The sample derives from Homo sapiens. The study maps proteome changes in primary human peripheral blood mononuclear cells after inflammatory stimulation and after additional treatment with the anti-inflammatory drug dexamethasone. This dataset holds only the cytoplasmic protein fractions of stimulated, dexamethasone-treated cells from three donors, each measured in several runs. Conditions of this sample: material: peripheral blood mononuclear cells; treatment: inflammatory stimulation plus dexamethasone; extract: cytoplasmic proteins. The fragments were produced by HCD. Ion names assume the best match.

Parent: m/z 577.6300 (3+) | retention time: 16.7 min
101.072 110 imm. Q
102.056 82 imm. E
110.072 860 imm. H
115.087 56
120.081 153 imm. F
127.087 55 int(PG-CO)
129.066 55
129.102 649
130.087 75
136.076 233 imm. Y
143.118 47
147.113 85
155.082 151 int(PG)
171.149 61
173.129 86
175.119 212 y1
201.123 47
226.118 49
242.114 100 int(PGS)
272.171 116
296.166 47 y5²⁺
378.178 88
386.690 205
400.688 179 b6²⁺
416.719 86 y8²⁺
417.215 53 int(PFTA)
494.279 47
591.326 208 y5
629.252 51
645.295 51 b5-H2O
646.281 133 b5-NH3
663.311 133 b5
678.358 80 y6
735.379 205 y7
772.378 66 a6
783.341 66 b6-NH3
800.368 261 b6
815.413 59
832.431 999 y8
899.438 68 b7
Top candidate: KYNEQHVPGSPFTAR (confidence 90%)
Calculated mass: 1729.8536 Da; Mass error: +8.4 ppm; Explained intensity: 72%; Cleavages seen: 7 of 14; From protein: Filamin-A (FLNA, P21333); Organism: Homo sapiens; Measured neutral mass: 1729.868 Da; Order taken from the database: K1-Q5, P11-A14